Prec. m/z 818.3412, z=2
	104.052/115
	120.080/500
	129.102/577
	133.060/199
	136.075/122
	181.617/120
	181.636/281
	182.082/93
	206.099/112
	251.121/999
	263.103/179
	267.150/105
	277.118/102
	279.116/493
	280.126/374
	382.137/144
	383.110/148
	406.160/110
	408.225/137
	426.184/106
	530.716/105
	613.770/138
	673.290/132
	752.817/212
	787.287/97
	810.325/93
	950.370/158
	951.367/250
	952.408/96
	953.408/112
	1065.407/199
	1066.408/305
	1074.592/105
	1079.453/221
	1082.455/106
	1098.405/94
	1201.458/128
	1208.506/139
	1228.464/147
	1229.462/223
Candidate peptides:
#1 MFFEEHEDYKFN, probability 0.99
Mods: none; Precursor mass error: -2.0 ppm; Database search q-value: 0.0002; Neutral mass: 1634.668 Da; Residues the ladder does not order: H6-E7
Explained peaks:
104.052,M immonium
120.080,F immonium
133.060,y1+
136.075,Y immonium
251.121,a2+
263.103,y2-NH3+
277.118,int FE
279.116,b2+
280.126,y2+
382.137,int HED
406.160,int FEE
408.225,y3+
426.184,b3+
752.817,y11++
950.370,b7+
952.408,y7+
953.408,y7+ isotope
1065.407,b8+
1228.464,b9+
1229.462,b9+ isotope

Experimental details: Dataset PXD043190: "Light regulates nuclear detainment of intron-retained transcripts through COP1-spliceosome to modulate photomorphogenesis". The sample under study is from Arabidopsis thaliana. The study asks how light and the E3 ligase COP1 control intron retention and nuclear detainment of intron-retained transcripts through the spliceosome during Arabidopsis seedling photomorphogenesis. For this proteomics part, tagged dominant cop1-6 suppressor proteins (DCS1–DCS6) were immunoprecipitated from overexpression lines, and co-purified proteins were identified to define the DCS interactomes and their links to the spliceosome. The sample: genotype: DCS2 overexpression (YFP tag); treatment: immunoprecipitation bait DCS2 (YFP tag). Peptides were produced with trypsin as the protease. Instrument: Orbitrap Fusion, HCD.